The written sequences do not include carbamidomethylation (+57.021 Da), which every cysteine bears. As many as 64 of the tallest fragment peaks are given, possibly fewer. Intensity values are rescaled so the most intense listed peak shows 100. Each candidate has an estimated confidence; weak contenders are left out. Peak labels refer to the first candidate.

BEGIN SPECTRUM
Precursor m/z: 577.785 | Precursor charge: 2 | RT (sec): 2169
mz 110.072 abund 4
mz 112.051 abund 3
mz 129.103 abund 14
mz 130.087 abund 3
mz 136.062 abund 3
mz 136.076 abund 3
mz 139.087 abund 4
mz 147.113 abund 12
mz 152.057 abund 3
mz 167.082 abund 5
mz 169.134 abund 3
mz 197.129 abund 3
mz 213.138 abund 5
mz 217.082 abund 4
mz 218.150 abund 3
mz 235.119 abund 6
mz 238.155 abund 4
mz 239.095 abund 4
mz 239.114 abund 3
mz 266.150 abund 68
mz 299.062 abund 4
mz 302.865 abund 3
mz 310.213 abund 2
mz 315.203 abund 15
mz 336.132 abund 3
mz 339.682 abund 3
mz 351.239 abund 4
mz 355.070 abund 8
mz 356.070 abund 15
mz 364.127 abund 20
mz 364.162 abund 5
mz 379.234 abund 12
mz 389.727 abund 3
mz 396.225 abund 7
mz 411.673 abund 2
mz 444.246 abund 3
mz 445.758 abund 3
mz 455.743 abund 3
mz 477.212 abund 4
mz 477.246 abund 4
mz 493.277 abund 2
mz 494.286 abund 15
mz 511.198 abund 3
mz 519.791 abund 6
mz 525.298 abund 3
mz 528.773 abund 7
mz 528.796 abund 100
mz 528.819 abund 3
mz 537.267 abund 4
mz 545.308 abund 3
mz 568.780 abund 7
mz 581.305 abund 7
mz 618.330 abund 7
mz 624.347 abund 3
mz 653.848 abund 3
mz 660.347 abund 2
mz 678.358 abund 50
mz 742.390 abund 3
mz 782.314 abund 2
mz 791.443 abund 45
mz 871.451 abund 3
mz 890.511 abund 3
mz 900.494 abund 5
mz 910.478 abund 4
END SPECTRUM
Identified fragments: 147.113 y_1 +K; 218.150 y_2 +A; 315.203 y_3 +P; 444.246 y_4 +E; 581.305 y_5 +H; 678.358 y_6 +P; 339.682 y_6++; 791.443 y_7 +L; 396.225 y_7++; 890.511 y_8 +V; 445.758 y_8++; 494.286 y_9++ +P; 364.127 b_3 +S[Phospho]PV; 477.212 b_4 +L; 129.103 y_1-H2O; 130.087 y_1-NH3; 660.347 y_6-H2O; 167.082 b_2-H3PO4; 266.150 b_3-H3PO4; 379.234 b_4-H3PO4; 742.390 b_7-H3PO4; 910.478 b_9-H3PO4; 455.743 b_9-H3PO4++; 336.132 a_3; 528.796 prec-H3PO4++; 568.780 prec-H2O++; 169.134 int(PV-CO); 197.129 int(PV); 235.119 int(PH); 310.213 int(PVL); 364.162 int(PHE); 477.246 int(LPHE); 110.072 immonium H
Candidate: S[Phospho]PVLPHEPAK
Confidence in the match: confident
Modifications: phosphorylation on S1
Elemental formula: C49H80N13O17P
Calculated mass: 1153.5533 Da
Intensity explained: 78%
Backbone bonds with an ion: 9 of 9
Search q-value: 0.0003
Source protein: TRAF2 and NCK-interacting protein kinase (TNIK, Q9UKE5)
Protein positions: 769-778
Organism: Homo sapiens
Measured neutral mass: 1153.555 Da

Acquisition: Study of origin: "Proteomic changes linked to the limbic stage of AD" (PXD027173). The sample was obtained from Homo sapiens. Cryostat sections lysed in SDS/DTT, alkylated, ethanol precipitated; lysines chemically acetylated with NAS-d3 for global/acetylome, or Fe(III)-IMAC phosphopeptide enrichment; tryptic digestion; nanoLC C18 on Q Exactive HF-X, top20 or top15 DDA. Conditions of this sample: material: brain tissue, entorhinal cortex; clinical group: Alzheimer's disease (Braak stage III-IV); extract: Fe(III)-IMAC phosphopeptide enrichment. Enzyme: trypsin. Precursor fragmentation: HCD.